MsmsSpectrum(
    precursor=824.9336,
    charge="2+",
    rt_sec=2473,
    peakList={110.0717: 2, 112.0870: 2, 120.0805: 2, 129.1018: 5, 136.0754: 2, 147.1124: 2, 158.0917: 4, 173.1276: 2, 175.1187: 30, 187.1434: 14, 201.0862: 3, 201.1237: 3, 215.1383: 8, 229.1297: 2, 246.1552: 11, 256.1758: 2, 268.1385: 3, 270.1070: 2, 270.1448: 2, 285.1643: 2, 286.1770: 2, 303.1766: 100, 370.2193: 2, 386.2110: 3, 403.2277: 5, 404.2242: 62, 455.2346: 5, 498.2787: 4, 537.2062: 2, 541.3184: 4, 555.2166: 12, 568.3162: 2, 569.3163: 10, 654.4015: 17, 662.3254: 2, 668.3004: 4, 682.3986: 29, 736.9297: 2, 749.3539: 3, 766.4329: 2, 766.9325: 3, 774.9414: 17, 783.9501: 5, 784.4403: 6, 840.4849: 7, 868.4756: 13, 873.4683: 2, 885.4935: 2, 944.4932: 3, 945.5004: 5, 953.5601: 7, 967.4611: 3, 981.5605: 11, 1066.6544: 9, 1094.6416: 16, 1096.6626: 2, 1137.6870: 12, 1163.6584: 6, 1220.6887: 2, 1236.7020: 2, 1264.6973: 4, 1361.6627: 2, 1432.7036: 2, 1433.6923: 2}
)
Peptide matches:
#1 RVNQAIWLLC[+47.9847]TGAR: 0.90
Elemental formula: C70H117N23O21S
Calculated monoisotopic mass: 1647.8515 Da
Error: +0.7 ppm
Bond coverage: 12 of 13
Stretches of unproven order: R1-V2
Peak assignments:
112.0870,immonium R-17
158.0917,y1-17
175.1187,y1
229.1297,y2-17
246.1552,y2
256.1758,b2
285.1643,y3-18
303.1766,y3
370.2193,b3
386.2110,y4-18
404.2242,y4
498.2787,b4
537.2062,y5-18
541.3184,a5
555.2166,y5
569.3163,b5
654.4015,a6
668.3004,y6
682.3986,b6
840.4849,a7
868.4756,b7
953.5601,a8
967.4611,y8
981.5605,b8
1066.6544,a9
1094.6416,b9

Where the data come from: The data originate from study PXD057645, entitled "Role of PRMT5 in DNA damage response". This sample is of Homo sapiens origin. Conditions of this sample: treatment: untreated. Proteins were proteolysed with trypsin. The instrument was Orbitrap Exploris 240, and the fragmentation method was HCD.